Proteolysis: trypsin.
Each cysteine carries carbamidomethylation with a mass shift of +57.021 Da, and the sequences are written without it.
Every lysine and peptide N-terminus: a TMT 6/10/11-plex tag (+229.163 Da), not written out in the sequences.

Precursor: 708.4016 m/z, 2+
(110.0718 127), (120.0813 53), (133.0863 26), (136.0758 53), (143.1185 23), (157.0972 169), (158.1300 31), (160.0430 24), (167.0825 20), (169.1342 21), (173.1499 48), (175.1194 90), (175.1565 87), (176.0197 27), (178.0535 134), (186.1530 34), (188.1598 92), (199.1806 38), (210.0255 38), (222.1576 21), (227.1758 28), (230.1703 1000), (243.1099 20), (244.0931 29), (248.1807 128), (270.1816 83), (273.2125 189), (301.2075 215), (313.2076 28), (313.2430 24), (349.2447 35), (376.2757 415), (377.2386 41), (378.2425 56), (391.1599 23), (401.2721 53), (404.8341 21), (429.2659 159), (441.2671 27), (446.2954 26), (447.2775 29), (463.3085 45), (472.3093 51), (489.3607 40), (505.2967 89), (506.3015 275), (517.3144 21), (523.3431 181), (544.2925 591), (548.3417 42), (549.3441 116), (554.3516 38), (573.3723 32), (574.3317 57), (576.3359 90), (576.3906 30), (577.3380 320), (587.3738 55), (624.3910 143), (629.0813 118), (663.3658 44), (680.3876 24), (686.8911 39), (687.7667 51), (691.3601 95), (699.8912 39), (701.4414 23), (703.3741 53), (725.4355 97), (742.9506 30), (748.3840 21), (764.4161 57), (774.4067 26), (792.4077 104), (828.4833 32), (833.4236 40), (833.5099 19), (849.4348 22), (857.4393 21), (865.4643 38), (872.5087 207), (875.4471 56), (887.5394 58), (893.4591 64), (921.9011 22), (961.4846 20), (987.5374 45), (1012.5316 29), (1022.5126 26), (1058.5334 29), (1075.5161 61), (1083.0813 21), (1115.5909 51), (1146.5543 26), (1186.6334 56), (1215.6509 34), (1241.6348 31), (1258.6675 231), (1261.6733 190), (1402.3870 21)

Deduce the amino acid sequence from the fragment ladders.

Precursor record: m/z 708.4016 | charge 2+ | neutral mass 1414.789 Da.

y series, C-terminal residue first, counted from water plus a proton (19.018):
y1 376.2757: +357.2579 = K(+229.16)
y2 523.3431: +147.0674 = F
y3 624.3910: +101.0479 = T
y4 725.4355: +101.0445 = T
y5 872.5087: +147.0732 = F
y6 987.5374: +115.0287 = D
y7 1115.5909: +128.0535 = Q
Difference between MH+ and the last y ion: 300.21 = A with the terminal +229.16

With a proton (1.007) as the starting point, the b ladder from the N-terminus reads:
b1 301.2075: +300.2002 = A with the terminal +229.16
b2 429.2659: +128.0584 = Q
b3 544.2925: +115.0266 = D
b4 691.3601: +147.0676 = F
b5 792.4077: +101.0476 = T
b6 893.4591: +101.0514 = T
Mass difference, last b ion to MH+ minus H2O: 504.33 = maybe F + K(+229.16); order not shown

AQDFTTFK, calculated mass 1414.786 Da, is the peptide that was matched.

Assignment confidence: almost certain
Labelled peaks: 120.0813 immonium F; 230.1703 cleaved tag; 273.2125 a1; 301.2075 b1; 376.2757 y1; 391.1599 int QDF; 401.2721 a2; 429.2659 b2; 523.3431 y2; 544.2925 b3; 624.3910 y3; 663.3658 a4; 691.3601 b4; 699.8912 prec-NH3²⁺; 725.4355 y4; 764.4161 a5; 792.4077 b5; 865.4643 a6; 872.5087 y5; 875.4471 b6-H2O; 893.4591 b6; 987.5374 y6; 1022.5126 b7-H2O; 1115.5909 y7